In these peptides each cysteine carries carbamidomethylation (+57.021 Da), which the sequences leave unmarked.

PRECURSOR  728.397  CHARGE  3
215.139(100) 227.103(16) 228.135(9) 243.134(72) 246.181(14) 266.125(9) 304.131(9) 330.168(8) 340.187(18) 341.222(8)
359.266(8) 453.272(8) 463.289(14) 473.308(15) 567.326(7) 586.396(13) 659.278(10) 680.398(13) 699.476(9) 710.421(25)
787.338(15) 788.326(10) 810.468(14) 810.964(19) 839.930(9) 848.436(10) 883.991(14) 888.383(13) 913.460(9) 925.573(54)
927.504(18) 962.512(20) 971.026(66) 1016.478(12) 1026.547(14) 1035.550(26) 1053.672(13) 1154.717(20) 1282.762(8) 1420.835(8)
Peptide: IESSFAEHQTKPEILNLVK
Chance of being right: 99%
Modified residues: none
Matched intensity: 84%
Cleavages seen: 15 of 18
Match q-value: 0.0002
Observed mass: 2182.169 Da
Peak labels:
- a2, 215.139
- int. PE, 227.103
- int. LN, 228.135
- b2, 243.134
- y2, 246.181
- int. HQ, 266.125
- b3, 330.168
- int. PEI, 340.187
- y3, 359.266
- int. PEIL, 453.272
- y8²⁺, 463.289
- y4, 473.308
- y5, 586.396
- int. PEILNL, 680.398
- y6, 699.476
- y12²⁺, 710.421
- y14²⁺, 810.468
- y14²⁺ M+1, 810.964
- y15²⁺, 883.991
- y8, 925.573
- y16²⁺, 927.504
- y17-NH3²⁺, 962.512
- y17²⁺, 971.026
- y18-H2O²⁺, 1026.547
- y18²⁺, 1035.550
- y9, 1053.672
- y10, 1154.717
- y11, 1282.762

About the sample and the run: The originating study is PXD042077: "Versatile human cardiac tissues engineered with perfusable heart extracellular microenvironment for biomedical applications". Derived from Sus scrofa domesticus. enzyme=trypsin. The instrument in this experiment was Q Exactive HF; ions were fragmented by HCD.